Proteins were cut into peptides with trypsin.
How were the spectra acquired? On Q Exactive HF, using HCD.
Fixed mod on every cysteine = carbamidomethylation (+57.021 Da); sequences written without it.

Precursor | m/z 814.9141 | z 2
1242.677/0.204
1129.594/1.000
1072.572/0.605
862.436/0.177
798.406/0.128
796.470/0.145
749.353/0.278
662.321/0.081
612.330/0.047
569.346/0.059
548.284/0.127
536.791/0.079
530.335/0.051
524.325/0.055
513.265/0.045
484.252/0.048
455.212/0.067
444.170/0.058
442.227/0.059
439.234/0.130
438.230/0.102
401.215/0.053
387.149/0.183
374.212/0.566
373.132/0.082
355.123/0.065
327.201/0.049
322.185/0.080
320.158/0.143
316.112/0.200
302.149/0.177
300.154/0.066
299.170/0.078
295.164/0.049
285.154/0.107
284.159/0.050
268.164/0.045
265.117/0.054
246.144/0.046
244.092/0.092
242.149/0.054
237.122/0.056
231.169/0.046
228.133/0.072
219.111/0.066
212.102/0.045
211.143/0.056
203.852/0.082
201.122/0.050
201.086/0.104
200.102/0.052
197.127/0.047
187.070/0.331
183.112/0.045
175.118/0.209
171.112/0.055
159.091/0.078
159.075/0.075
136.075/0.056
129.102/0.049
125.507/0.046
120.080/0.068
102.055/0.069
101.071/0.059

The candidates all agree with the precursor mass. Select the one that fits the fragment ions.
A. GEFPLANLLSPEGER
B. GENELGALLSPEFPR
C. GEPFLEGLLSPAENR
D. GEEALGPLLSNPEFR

(D)
Matched b and y ion counts: 2 for A, 3 for B, 2 for C and 13 for D.

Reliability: 99%
Interpreted peaks: 175.118 is y1+; 322.185 is y2+; 548.284 is y4+; 662.321 is y5+; 749.353 is y6+; 862.436 is y7+; 1072.572 is y9+; 536.791 is y9++; 1129.594 is y10+; 1242.677 is y11+; 187.070 is b2+; 316.112 is b3+; 387.149 is b4+; 159.075 is a2+; 171.112 is int. LG; 183.112 is int. LS-H2O; 201.086 is int. EA; 201.122 is int. LS; 211.143 is int. PL; 212.102 is int. NP; 242.149 is int. ALG; 268.164 is int. LGP; 102.055 is imm(E); 120.080 is imm(F)